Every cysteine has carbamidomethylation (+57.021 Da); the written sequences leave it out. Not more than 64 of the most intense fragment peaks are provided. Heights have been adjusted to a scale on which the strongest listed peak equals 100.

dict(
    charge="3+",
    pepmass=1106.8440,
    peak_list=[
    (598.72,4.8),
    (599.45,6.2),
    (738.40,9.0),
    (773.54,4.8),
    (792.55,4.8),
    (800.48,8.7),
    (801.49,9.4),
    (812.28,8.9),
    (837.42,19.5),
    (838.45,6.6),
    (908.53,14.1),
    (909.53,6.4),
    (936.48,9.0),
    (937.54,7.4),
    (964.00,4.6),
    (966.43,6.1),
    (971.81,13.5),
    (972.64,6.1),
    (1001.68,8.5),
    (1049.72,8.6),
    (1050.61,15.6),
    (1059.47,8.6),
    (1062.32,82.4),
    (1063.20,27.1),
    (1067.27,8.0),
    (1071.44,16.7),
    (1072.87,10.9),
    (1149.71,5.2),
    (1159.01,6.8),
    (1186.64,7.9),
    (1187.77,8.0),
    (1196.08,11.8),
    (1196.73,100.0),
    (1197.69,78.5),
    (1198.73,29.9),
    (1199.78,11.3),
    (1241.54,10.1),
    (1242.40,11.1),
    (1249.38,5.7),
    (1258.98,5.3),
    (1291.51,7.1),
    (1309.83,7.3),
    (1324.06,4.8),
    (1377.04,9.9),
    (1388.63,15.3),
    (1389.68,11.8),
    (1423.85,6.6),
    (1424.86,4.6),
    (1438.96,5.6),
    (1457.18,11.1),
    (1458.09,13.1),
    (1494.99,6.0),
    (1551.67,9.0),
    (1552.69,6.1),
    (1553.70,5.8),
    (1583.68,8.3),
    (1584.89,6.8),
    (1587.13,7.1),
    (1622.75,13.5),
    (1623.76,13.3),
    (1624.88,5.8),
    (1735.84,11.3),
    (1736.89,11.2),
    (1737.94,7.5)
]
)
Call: EN[Ammonia-loss]GFHGLVAYDSDYALCNIPYYFSAHALK - likely, 65%
Observed mass: 3317.510 Da
Matched peaks:
y7 773.54
y8 936.48
y10 1196.73
y11 1309.83
y12 1423.85
y13++ 792.55
y18++ 1067.27
y21++ 1241.54
b7 738.40
b8 837.42
b9 908.53
b10 1071.44
b11 1186.64
b13 1388.63
b14 1551.67
b15 1622.75
b15++ 812.28
b16 1735.84
b19++ 1062.32
b26++ 1494.99
b8 isotope 838.45
b9 isotope 909.53
y10 isotope 1197.69
b13 isotope 1389.68
y12 isotope 1424.86
b14 isotope 1552.69
b15 isotope 1623.76
b16 isotope 1736.89

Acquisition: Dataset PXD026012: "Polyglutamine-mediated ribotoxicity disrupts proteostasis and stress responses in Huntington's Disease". Species listed for the study: Homo sapiens and Mus musculus. Sample conditions: method: CID, ion trap MS/MS peak list (MaxQuant). Protease for the digest: trypsin. Fragment tolerance: 0.5 m/z.